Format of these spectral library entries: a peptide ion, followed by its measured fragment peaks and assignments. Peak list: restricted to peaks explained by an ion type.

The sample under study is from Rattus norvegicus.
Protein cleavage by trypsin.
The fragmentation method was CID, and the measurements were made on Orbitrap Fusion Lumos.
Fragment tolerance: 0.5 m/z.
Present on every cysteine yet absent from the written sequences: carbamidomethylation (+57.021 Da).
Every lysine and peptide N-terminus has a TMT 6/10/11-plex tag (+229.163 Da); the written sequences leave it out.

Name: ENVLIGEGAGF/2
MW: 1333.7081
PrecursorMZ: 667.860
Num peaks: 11
351.2 113 y4
480.1 67 y5
537.2 665 y6
572.3 132 b3
650.2 195 y7
658.8 685 parent-H2O^2
685.4 221 b4
763.4 98 y8
798.5 999 b5
984.6 445 b7
1041.5 108 b8
How sure: very high